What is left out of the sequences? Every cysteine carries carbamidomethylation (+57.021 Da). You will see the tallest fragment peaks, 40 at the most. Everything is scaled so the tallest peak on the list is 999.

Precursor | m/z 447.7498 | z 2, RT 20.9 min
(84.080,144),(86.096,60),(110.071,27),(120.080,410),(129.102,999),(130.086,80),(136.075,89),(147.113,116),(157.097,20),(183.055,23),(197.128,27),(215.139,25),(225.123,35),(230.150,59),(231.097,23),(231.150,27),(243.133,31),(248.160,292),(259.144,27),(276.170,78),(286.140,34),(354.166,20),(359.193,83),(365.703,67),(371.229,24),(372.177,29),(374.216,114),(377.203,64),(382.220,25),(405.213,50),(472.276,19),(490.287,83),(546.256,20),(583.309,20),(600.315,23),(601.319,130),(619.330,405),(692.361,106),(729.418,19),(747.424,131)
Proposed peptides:
1. FKEIETK (confidence 0.99)
Modifications: none | Molecular formula: C41H67N9O13 | Theoretical neutral mass: 893.4858 Da | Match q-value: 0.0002 | Neutral mass: 893.485 Da
Interpreted peaks:
- y_1-H2O, 129.102
- imm F, 120.080
- y_5, 619.330
- y_2, 248.160
- imm K-NH3, 84.080
- y_6, 747.424
- y_5-H2O, 601.319
- y_1, 147.113
- y_6++, 374.216
- y_4, 490.287
- y_3-H2O, 359.193
- y_1-NH3, 130.086
- b_2, 276.170
- y_6-NH3++, 365.703
- y_3, 377.203
- imm L/I, 86.096
- y_2-H2O, 230.150
- b_3, 405.213
- internal EI-H2O, 225.123
- internal EI, 243.133
- internal EIE, 372.177
- b_2-NH3, 259.144
- internal EI-CO, 215.139
- internal KEI, 371.229
- internal ET, 231.097
- internal EIE-H2O, 354.166
- y_6-H2O, 729.418
- y_4-H2O, 472.276

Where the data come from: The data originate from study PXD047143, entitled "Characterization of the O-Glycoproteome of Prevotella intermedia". The sample is from Prevotella intermedia ATCC 25611 = DSM 20706. Conditions of this sample: strain: ATCC 25611. The enzyme used for digestion was trypsin. Instrument: Orbitrap Fusion Lumos.